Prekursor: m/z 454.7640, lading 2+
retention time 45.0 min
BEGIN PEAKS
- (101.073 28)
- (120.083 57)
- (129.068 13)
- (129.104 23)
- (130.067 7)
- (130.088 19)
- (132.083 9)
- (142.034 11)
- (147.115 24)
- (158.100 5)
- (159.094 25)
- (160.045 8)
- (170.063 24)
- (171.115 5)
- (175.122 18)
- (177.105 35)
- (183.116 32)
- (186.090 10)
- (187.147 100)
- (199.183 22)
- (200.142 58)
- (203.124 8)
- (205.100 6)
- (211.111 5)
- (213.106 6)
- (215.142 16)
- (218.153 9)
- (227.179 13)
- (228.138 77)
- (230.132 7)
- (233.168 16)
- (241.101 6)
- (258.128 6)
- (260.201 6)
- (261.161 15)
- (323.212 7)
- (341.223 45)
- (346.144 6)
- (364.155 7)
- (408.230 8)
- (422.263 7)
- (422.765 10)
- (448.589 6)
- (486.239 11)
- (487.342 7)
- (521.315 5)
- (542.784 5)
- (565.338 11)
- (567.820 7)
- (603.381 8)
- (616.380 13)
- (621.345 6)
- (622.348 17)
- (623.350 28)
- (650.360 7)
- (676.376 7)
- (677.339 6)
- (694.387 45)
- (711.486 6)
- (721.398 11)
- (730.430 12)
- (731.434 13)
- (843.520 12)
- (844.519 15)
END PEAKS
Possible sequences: {"TIESFLAK": "high, 95%"}
PTMs: none
Formula: C42H69N9O13
Calculated mass: 907.5015 Da
Intensity explained: 35%
Bond coverage: 4 of 7
Species: Brochothrix thermosphacta
Measured neutral mass: 907.513 Da
Order not fixed by the main ion series: T1-I2, S4-L6
Interpreted peaks:
187.147 a2
200.142 y2-18
120.083 immonium F
694.387 y6
147.115 y1
129.104 y1-18
130.088 y1-17
215.142 b2
565.338 y5
218.153 y2
676.376 y6-18
364.155 ESF internal
346.144 ESF-18 internal

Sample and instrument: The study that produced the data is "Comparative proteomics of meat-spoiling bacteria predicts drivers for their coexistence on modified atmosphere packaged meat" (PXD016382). Protease: trypsin. The instrument was Q Exactive HF-X, and the fragmentation method was HCD.